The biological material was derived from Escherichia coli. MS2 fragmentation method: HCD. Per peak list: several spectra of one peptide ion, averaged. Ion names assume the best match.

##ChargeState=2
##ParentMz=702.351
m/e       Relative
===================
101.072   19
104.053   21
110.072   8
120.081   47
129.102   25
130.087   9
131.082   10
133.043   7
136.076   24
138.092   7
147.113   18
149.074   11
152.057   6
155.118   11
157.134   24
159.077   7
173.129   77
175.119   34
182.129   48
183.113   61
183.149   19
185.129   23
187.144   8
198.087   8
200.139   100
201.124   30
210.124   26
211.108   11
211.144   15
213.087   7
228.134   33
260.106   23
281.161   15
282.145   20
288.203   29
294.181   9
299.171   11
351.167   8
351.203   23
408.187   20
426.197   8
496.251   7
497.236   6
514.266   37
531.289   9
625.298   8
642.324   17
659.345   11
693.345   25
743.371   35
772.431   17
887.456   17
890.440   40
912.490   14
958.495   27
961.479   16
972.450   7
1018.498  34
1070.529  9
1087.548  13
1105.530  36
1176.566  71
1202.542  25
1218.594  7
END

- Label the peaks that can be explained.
  a1 101.072, imm F 120.081, y1-H2O 129.102, y1-NH3 130.087, int. AS-CO 131.082, imm Y 136.076, y1 147.113, int. AS 159.077, a2 200.139, b2-H2O 210.124, b2-NH3 211.108, b2 228.134, b3-H2O 281.161, b3-NH3 282.145, y2 294.181, b3 299.171, y3 351.203, b5-NH3 426.197, b6-H2O 496.251, b6-NH3 497.236, b6 514.266, y5-NH3 625.298, y5 642.324, precursor-H2O++ 693.345, y6 743.371, b9 890.440, y8 961.479, y9 1018.498, y10 1105.530, y11 1176.566

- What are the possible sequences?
  QVASGAFTQYGFK, confident, 99%